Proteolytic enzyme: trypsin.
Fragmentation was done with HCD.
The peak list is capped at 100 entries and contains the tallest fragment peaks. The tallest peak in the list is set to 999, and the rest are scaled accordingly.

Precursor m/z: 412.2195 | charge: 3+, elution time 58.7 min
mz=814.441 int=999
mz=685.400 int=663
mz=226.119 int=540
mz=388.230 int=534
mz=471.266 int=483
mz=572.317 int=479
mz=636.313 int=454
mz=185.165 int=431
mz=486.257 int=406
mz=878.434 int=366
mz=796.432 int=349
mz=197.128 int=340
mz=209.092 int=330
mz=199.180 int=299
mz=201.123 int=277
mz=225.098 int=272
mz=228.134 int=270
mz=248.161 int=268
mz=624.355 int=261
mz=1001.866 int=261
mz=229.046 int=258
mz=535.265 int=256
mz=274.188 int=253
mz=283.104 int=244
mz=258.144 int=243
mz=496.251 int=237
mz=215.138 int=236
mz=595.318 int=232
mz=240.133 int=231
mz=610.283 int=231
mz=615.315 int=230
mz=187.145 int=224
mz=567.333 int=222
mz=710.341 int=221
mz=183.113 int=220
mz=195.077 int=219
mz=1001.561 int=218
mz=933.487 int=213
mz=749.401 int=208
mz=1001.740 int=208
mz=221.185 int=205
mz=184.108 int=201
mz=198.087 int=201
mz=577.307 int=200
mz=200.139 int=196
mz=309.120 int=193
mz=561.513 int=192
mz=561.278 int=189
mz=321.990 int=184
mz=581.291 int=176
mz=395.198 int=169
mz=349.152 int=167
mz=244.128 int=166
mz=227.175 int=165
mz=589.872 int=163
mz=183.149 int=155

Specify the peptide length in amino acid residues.
It contains 10 residues.

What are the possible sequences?
LDKELTM(ox)NVR - high, 99%

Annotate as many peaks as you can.
* 274.19 = y2
* 388.23 = y3
* 535.27 = y4
* 636.31 = y5
* 749.40 = y6
* 878.43 = y7
* 561.28 = y9++
* 486.26 = b4
* 471.27 = y4-CH4SO
* 572.32 = y5-CH4SO
* 685.40 = y6-CH4SO
* 814.44 = y7-CH4SO
* 201.12 = a2

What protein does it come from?
Cell shape-determining protein MreB (mreB-1, Q8KEY5), residues 221 to 230.

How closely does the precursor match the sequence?
The m/z should be 412.2202 in theory, so the error is -1.7 ppm.

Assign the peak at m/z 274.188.
Assignment for m/z 274.188: y2, i.e. the last 2 residues (VR), charge 1+.